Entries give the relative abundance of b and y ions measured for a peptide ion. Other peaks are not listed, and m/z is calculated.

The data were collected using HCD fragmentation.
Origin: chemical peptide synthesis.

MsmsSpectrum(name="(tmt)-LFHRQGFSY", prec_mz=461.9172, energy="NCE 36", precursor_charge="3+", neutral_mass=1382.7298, peaks=[(182.081,100,"y1+"),(269.113,24,"y2+"),(314.194,7,"b3++"),(343.254,41,"b1+"),(392.245,41,"b4++"),(456.274,20,"b5++"),(484.785,92,"b6++"),(490.323,48,"b2+"),(558.319,40,"b7++"),(601.835,5,"b8++"),(627.382,23,"b3+"),(757.363,7,"y6+"),(968.563,4,"b6+")])

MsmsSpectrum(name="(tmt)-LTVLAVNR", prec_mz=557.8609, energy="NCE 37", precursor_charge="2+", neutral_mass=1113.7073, peaks=[(175.119,78,"y1+"),(289.162,9,"y2+"),(343.254,48,"b1+"),(388.230,4,"y3+"),(444.302,35,"b2+"),(459.267,13,"y4+"),(543.370,65,"b3+"),(572.352,17,"y5+"),(656.454,74,"b4+"),(671.420,17,"y6+"),(727.492,100,"b5+"),(772.468,61,"y7+"),(826.560,26,"b6+"),(940.603,17,"b7+")])

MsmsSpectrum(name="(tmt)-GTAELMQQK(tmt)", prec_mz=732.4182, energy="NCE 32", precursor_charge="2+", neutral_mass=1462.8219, peaks=[(287.192,29,"b1+"),(376.276,95,"y1+"),(388.239,30,"b2+"),(459.276,34,"b3+"),(504.334,52,"y2+"),(588.319,96,"b4+"),(589.326,18,"y8++"),(632.393,57,"y3+"),(701.403,100,"b5+"),(763.433,67,"y4+"),(832.444,61,"b6+"),(876.517,54,"y5+"),(960.502,58,"b7+"),(1005.560,30,"y6+"),(1076.597,28,"y7+"),(1088.561,44,"b8+"),(1177.645,21,"y8+")])

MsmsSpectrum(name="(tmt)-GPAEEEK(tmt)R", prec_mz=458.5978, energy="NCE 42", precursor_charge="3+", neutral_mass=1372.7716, peaks=[(175.119,100,"y1+"),(266.692,73,"y2++"),(287.192,58,"b1+"),(331.213,26,"y3++"),(395.735,23,"y4++"),(455.282,63,"b3+"),(544.301,26,"y7++"),(584.324,46,"b4+"),(713.367,25,"b5+"),(842.409,26,"b6+")])

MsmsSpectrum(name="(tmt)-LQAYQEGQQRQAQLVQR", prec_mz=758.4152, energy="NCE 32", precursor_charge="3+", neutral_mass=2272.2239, peaks=[(175.119,100,"y1+"),(303.178,27,"y2+"),(343.254,52,"b1+"),(402.246,21,"y3+"),(471.313,72,"b2+"),(499.796,4,"y8++"),(515.330,21,"y4+"),(542.350,93,"b3+"),(563.826,2,"y9++"),(643.389,17,"y5+"),(656.366,36,"y11++"),(705.413,61,"b4+"),(714.426,33,"y6+"),(716.381,12,"b10++"),(720.887,4,"y12++"),(780.410,12,"b11++"),(784.916,4,"y13++"),(815.929,20,"b12++"),(833.472,37,"b5+"),(842.484,38,"y7+"),(866.448,27,"y14++"),(879.958,52,"b13++"),(901.966,14,"y15++"),(936.500,18,"b14++"),(962.514,24,"b6+"),(965.996,18,"y16++"),(986.034,5,"b15++"),(1019.536,14,"b7+"),(1050.063,14,"b16++"),(1147.594,9,"b8+"),(1275.653,6,"b9+")])

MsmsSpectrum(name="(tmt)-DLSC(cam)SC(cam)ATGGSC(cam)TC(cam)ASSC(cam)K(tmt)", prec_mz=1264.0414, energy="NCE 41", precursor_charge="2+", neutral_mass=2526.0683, peaks=[(345.197,100,"b1+"),(376.276,30,"y1+"),(458.281,41,"b2+"),(536.306,27,"y2+"),(545.313,37,"b3+"),(623.338,31,"y3+"),(705.344,25,"b4+"),(710.370,40,"y4+"),(781.408,26,"y5+"),(792.376,22,"b5+"),(941.438,18,"y6+"),(952.407,47,"b6+"),(1023.444,29,"b7+"),(1042.486,13,"y7+"),(1124.491,17,"b8+"),(1181.513,11,"b9+"),(1202.516,11,"y8+"),(1238.534,8,"b10+"),(1346.570,12,"y10+"),(1403.591,20,"y11+"),(1504.639,10,"y12+"),(1575.676,6,"y13+")])

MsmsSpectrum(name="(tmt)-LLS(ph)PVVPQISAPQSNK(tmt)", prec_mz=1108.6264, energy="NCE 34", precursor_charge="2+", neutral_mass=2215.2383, peaks=[(343.254,73,"b1+"),(376.276,66,"y1+"),(456.338,72,"b2+"),(490.319,12,"y2+"),(577.351,20,"y3+"),(802.462,100,"y5+"),(819.458,16,"b5+"),(873.499,29,"y6+"),(918.526,25,"b6+"),(960.531,31,"y7+"),(1073.615,20,"y8+"),(1298.727,88,"y10+"),(1397.795,10,"y11+"),(1593.916,20,"y13+")])

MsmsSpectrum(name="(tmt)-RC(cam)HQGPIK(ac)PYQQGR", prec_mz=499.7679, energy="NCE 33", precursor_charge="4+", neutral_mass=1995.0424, peaks=[(175.119,7,"y1+"),(232.140,7,"y2+"),(290.152,1,"b5+++"),(342.184,3,"b3++"),(360.199,21,"y3+"),(374.690,17,"y6++"),(386.271,2,"b1+"),(406.213,4,"b4++"),(416.899,2,"b8+++"),(434.724,15,"b5++"),(459.743,1,"y7++"),(483.250,14,"b6++"),(484.257,14,"y12+++"),(488.258,49,"y4+"),(539.793,38,"b7++"),(624.845,22,"b8++"),(651.321,17,"y5+"),(683.361,2,"b3+"),(748.374,100,"y6+"),(918.479,2,"y7+")])

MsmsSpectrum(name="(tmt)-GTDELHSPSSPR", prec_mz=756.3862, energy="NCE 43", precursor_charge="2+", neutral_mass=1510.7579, peaks=[(175.119,23,"y1+"),(272.172,27,"y2+"),(287.192,13,"b1+"),(359.204,9,"y3+"),(441.730,21,"b6++"),(485.246,19,"b7++"),(503.266,92,"b3+"),(543.289,38,"y5+"),(613.294,8,"y11++"),(630.321,22,"y6+"),(632.309,100,"b4+"),(745.393,74,"b5+"),(767.379,22,"y7+"),(880.464,25,"y8+"),(882.452,18,"b6+"),(969.484,11,"b7+"),(1009.506,32,"y9+"),(1124.533,9,"y10+")])

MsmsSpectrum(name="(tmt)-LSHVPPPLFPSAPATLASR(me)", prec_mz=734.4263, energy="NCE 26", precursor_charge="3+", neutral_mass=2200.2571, peaks=[(284.176,2,"b3++"),(333.710,9,"b4++"),(365.216,4,"y7++"),(382.237,15,"b5++"),(400.735,1,"y8++"),(430.286,1,"b2+"),(430.763,6,"b6++"),(479.290,1,"b7++"),(492.777,34,"y10++"),(535.832,18,"b8++"),(561.336,1,"y5+"),(566.311,12,"y11++"),(567.345,16,"b3+"),(609.366,30,"b9++"),(657.892,1,"b10++"),(666.414,88,"b4+"),(671.380,3,"y13++"),(701.408,3,"b11++"),(719.906,16,"y14++"),(729.425,25,"y7+"),(736.927,4,"b12++"),(763.466,4,"b5+"),(768.433,100,"y15++"),(800.462,3,"y8+"),(817.967,1,"y16++"),(887.495,5,"y9+"),(984.547,43,"y10+"),(1070.656,4,"b8+"),(1131.616,6,"y11+"),(1217.724,9,"b9+"),(1244.700,1,"y12+"),(1341.753,5,"y13+"),(1438.805,3,"y14+")])

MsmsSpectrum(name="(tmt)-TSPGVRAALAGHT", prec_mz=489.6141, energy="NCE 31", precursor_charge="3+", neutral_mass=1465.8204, peaks=[(120.066,2,"y1+"),(257.124,4,"y2+"),(314.146,1,"y3+"),(414.250,3,"b6++"),(418.250,1,"b2+"),(485.288,2,"b8++"),(541.830,6,"b9++"),(572.324,3,"b4+"),(577.348,12,"b10++"),(605.859,100,"b11++"),(674.388,3,"b12++")])

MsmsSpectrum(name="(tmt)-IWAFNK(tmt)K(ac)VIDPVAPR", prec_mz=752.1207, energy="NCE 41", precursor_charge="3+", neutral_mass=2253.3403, peaks=[(175.119,6,"y1+"),(272.172,10,"y2+"),(343.209,4,"y3+"),(343.254,19,"b1+"),(529.334,8,"b2+"),(539.330,100,"y5+"),(600.371,7,"b3+"),(609.874,4,"b6++"),(694.926,7,"b7++"),(744.461,4,"b8++"),(747.439,3,"b4+"),(767.441,1,"y7+"),(801.003,1,"b9++"),(858.516,7,"b10++"),(861.482,2,"b5+"),(866.509,1,"y8+"),(1036.615,1,"y9+")])

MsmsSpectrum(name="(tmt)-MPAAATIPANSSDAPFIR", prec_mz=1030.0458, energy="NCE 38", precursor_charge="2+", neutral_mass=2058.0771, peaks=[(175.119,21,"y1+"),(288.203,3,"y2+"),(361.211,95,"b1+"),(435.271,1,"y3+"),(458.263,6,"b2+"),(529.301,15,"b3+"),(532.324,17,"y4+"),(600.338,19,"b4+"),(603.361,100,"y5+"),(671.375,16,"b5+"),(718.388,2,"y6+"),(772.422,22,"b6+"),(805.420,2,"y7+"),(885.507,10,"b7+"),(892.452,2,"y8+"),(1006.495,2,"y9+"),(1077.532,1,"y10+"),(1174.585,25,"y11+"),(1287.669,3,"y12+"),(1388.717,3,"y13+"),(1459.754,3,"y14+"),(1530.791,1,"y15+"),(1698.881,6,"y17+")])